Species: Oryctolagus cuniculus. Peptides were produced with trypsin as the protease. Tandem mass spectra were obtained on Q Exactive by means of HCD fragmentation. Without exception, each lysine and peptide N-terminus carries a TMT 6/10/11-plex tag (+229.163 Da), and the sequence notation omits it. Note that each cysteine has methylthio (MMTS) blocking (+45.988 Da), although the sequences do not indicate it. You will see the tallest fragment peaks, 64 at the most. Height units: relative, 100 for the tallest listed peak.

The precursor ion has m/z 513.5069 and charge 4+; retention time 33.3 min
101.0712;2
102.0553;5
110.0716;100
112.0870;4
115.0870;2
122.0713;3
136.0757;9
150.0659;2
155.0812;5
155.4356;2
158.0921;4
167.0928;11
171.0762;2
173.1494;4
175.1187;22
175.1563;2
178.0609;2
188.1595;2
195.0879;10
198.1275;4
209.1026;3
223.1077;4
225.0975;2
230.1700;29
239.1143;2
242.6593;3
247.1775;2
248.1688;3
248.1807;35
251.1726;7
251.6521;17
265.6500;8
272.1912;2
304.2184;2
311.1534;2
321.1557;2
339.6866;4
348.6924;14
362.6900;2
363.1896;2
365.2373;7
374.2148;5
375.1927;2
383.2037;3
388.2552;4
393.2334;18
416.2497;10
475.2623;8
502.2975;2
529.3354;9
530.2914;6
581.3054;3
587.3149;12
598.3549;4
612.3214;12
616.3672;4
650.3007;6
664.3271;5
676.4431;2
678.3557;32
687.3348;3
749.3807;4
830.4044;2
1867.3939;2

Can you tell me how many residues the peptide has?
Peptide length = 15 residues.

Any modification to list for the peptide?
Modifications to report: none.

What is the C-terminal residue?
Arginine, written R.

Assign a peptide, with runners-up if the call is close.
WLSEDNQEAHHTAQR, 90%

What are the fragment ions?
immonium Q (101.0712); immonium E (102.0553); immonium H (110.0716); immonium R-17 (112.0870); y1-17 (158.0921); y1 (175.1187); intact tag (230.1700); y3 (374.2148); y6^2 (375.1927); a1 (388.2552); b1 (416.2497); y4 (475.2623); b2 (529.3354); b3-18 (598.3549); y5 (612.3214); b3 (616.3672); y6 (749.3807)

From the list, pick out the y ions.
y1, y3, y4, y5 and y6.